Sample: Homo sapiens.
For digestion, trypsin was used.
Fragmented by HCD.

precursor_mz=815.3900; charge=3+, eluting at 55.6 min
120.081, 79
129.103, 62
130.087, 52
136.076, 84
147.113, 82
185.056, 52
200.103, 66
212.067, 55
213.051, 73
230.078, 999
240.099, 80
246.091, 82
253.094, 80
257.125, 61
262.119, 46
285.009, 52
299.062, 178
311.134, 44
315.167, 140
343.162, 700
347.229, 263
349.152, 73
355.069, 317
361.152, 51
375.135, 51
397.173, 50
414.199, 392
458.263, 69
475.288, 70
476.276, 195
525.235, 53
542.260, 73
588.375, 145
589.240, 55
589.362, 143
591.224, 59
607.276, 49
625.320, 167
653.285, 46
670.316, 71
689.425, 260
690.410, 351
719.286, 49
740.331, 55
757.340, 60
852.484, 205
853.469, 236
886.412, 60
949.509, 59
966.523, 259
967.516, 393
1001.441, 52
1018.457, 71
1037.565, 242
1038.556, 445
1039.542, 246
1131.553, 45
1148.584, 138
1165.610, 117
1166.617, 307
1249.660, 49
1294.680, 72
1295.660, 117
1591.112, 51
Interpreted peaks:
120.081 → Imm-F
129.103 → y1-H2O
130.087 → y1-NH3
136.076 → Imm-Y
147.113 → y1
200.103 → internal AQ
212.067 → b2-H2O
213.051 → b2-NH3
230.078 → b2
246.091 → internal NM
257.125 → internal QQ
262.119 → internal FN
315.167 → a3
343.162 → b3
347.229 → y3
349.152 → internal SFN
375.135 → internal NME
397.173 → b4-NH3
414.199 → b4
458.263 → y4-NH3
475.288 → y4
525.235 → b5-NH3
542.260 → b5
588.375 → y5
653.285 → b6-NH3
670.316 → b6
689.425 → y6
740.331 → b7-NH3
757.340 → b7
852.484 → y7
886.412 → b8-H2O
949.509 → y8-NH3
966.523 → y8
1001.441 → b9-NH3
1018.457 → b9
1037.565 → y9
1148.584 → y10-NH3
1165.610 → y10
1166.617 → y10 isotope
1294.680 → y11
Candidate sequences:
1. DNLAQQSFNMEQANYTIQSLK with an M+1 precursor (confidence 40%)
2. DNLAQQSFNMEQ(+0.98)ANYTIQSLK (confidence 30%)
3. DNLAQQSFNMEQAN(+0.98)YTIQSLK (confidence 10%)
4. DNLAQQSFNMEQANYTIQ(+0.98)SLK (confidence 5%)
Source protein: Charged multivesicular body protein 5 (CHMP5, Q9NZZ3) | Position in protein: 80-100 | Protein's organism: Homo sapiens